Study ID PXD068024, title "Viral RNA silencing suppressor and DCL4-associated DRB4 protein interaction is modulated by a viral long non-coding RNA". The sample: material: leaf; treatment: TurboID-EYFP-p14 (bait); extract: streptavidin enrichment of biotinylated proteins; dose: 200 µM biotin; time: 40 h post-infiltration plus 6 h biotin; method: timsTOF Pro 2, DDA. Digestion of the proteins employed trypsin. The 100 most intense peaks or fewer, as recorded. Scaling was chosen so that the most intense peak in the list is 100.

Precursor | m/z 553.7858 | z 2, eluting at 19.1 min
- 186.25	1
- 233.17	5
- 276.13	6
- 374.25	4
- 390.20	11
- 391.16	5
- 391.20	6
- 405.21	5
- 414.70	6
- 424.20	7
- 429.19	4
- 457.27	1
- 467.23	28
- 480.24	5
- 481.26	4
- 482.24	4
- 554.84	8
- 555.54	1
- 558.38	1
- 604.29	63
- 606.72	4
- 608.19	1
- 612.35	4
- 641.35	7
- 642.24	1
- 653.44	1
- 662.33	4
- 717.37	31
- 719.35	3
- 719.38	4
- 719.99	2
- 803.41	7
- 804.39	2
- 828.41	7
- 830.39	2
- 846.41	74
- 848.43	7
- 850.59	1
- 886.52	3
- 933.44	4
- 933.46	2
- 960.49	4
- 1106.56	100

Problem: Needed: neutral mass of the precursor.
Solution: The value is 1105.557 Da, the product of (m/z − 1.00728) and 2.

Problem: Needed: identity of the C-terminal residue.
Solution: Arginine, R.

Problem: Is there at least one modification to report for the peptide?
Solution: No reportable modification.

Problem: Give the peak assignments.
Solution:
467.23 → y3+
604.29 → y4+
717.37 → y5+
846.41 → y6+
480.24 → y7++
390.20 → b3+
803.41 → b6+
828.41 → y6-H2O+
414.70 → y6-H2O++
233.17 → a2+
1106.56 → precursor+
391.20 → b3+ 13C

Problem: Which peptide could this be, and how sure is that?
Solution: FLEIHYER
Chance of being right: 99%

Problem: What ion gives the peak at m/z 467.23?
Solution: The annotation at m/z 467.23 is y3+, which stands for the last 3 residues (YER), charge 1+.